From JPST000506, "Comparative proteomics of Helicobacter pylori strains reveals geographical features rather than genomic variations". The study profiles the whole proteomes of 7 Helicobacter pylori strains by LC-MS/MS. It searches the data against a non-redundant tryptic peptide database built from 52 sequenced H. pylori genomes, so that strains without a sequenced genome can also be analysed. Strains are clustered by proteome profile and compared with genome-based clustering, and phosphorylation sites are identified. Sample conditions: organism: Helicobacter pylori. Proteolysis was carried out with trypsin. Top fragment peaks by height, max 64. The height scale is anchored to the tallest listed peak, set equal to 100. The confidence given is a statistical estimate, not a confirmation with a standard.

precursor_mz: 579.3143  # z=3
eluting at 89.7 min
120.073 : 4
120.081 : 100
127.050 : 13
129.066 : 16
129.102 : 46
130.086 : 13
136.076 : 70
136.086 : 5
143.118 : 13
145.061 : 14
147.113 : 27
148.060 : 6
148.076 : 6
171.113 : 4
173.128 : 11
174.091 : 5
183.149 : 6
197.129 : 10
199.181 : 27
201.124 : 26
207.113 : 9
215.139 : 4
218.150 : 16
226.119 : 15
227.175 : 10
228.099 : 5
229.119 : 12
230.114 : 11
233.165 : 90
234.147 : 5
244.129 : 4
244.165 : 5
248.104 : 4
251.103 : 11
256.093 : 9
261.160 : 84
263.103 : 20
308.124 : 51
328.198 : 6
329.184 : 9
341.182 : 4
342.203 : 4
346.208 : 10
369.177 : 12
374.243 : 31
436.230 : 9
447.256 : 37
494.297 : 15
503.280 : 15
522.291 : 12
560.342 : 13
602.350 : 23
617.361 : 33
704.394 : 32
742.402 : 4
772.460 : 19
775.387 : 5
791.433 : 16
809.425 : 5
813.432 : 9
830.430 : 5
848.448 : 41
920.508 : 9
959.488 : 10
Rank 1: FLILDGTQGSSGLTQAK (confidence 0.99)
Modifications: none
Formula: C76H126N20O26
Calculated monoisotopic mass: 1734.9152 Da
Share of listed intensity explained: 67%
Protein match: Signal recognition particle receptor FtsY (ftsY, O25458)
Residues: 209-225
Protein's organism: Helicobacter pylori
Observed mass: 1734.921 Da
Order not shown by the fragments: F1-L2, L4-D5, G6-Q8
Annotation: 120.08 = F immonium, 233.17 = a2, 261.16 = b2, 129.10 = y1-H2O, 848.45 = y9, 447.26 = y4, 617.36 = y6, 704.39 = y7, 374.24 = b3, 199.18 = int(LI-CO), 147.11 = y1, 201.12 = y2-NH3, 602.35 = b5, 218.15 = y2, 791.43 = y8, 145.06 = int(GS), 143.12 = int(GL-CO), 130.09 = y1-NH3, 127.05 = int(GS-H2O), 560.34 = y5, 229.12 = int(LD), 230.11 = int(TQ), 346.21 = y3, 197.13 = int(LT-H2O), 227.18 = int(LI), 959.49 = y10-NH3, 329.18 = y3-NH3, 328.20 = y3-H2O, 830.43 = y9-H2O, 342.20 = int(ILD), 171.11 = int(GL), 215.14 = int(LT)